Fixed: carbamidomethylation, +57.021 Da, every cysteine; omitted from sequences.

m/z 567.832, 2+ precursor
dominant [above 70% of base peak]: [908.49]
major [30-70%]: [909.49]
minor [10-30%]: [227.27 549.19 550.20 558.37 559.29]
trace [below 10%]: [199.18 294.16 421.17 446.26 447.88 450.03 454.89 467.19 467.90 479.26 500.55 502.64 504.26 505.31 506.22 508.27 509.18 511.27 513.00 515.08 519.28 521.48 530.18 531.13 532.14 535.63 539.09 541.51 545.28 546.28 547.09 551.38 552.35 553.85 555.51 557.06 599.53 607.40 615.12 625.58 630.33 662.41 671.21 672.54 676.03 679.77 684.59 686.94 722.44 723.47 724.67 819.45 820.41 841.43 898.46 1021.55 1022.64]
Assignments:
294.16  y_2 +FK
607.40  y_5 +TLV
722.44  y_6 +D
908.49  y_7 +W
454.89  y_7++
1021.55  y_8 +L
227.27  b_2 +IL
841.43  b_7
199.18  a_2
723.47  y_6 iso1
909.49  y_7 iso1
1022.64  y_8 iso1
ID: ILWDTLVFK (confident, 99%)
Calculated monoisotopic mass: 1133.6485 Da | Intensity explained: 44% | Cleavages seen: 5 of 8 | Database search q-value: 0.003 | Source protein: AMP-dependent synthetase/ligase domain-containing protein (KP509_20G079200, A0A8T2SGL7) | Position in protein: 433-441 | Organism: Ceratopteris richardii | Residues whose order the peaks leave open: T5-V7, F8-K9

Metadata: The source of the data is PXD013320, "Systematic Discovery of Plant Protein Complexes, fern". Sample: Ceratopteris richardii. Sample details: run type: fraction series; material: frond extract; extract: native extract, size exclusion chromatography. Digestion protease: trypsin. Acquisition was done on Orbitrap Fusion. Fragment masses are of low resolution, good to about 0.5 m/z.